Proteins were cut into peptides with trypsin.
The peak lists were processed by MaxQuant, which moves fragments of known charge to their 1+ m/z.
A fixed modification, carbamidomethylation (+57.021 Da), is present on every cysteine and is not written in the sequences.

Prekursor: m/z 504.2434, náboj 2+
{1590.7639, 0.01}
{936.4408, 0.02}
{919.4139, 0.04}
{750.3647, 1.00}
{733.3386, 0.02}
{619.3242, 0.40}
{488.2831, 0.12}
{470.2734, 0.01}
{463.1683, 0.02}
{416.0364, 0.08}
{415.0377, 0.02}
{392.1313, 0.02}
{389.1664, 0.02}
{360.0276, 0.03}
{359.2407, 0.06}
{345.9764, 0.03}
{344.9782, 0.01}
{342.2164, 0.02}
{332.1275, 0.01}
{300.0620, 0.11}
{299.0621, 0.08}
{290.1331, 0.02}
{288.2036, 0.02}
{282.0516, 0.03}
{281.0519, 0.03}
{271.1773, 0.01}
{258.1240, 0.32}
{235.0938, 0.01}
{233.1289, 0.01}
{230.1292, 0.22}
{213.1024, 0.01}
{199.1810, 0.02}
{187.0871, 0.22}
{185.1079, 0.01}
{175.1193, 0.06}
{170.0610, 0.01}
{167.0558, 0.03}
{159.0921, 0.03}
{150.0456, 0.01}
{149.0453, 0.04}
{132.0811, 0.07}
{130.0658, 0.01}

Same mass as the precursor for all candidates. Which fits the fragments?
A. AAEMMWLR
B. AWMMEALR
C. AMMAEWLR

Chosen: B (AWMMEALR). Looking at matched b and y ions, we get 3 for A, 9 for B and 3 for C.

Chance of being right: 0.99
Fragment annotation: 159.0921 immonium W, 175.1193 y1, 230.1292 a2, 258.1240 b2, 271.1773 y2-NH3, 288.2036 y2, 332.1275 MEA internal, 342.2164 y3-NH3, 359.2407 y3, 389.1664 b3, 392.1313 MME internal, 463.1683 MMEA internal, 470.2734 y4-H2O, 488.2831 y4, 619.3242 y5, 733.3386 y6-NH3, 750.3647 y6, 919.4139 y7-NH3, 936.4408 y7